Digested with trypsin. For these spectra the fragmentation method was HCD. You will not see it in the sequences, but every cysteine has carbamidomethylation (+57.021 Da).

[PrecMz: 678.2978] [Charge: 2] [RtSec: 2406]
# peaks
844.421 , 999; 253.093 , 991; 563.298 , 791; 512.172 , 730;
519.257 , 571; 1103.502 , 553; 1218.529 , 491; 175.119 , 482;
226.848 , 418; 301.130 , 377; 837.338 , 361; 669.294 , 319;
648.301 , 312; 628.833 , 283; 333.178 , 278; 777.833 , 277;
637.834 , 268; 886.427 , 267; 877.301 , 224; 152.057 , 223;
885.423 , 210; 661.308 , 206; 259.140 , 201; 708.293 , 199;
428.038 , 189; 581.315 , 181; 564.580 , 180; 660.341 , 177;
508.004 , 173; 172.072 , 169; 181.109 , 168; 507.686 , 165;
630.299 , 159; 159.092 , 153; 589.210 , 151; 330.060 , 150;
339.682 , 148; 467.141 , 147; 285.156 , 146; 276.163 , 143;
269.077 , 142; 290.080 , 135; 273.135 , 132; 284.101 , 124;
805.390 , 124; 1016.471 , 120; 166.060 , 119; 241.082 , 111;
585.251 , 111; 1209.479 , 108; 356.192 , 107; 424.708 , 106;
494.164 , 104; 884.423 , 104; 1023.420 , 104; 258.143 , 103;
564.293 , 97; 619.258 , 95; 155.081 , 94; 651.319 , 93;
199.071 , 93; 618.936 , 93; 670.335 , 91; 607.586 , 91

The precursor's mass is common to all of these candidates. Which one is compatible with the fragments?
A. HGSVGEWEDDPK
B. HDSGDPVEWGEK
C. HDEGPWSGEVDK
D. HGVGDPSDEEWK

The answer is B. b and y ions with a match: 2 for A, 13 for B, 4 for C and 3 for D.

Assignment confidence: 99%
Peaks accounted for: 333.178 y3; 519.257 y4; 648.301 y5; 844.421 y7; 1016.471 y9; 1103.502 y10; 1218.529 y11; 253.093 b2; 512.172 b5; 708.293 b7; 837.338 b8; 1023.420 b9; 1209.479 b11; 258.143 y2-H2O; 494.164 b5-H2O; 669.294 precursor-H2O^2; 159.092 imm(W)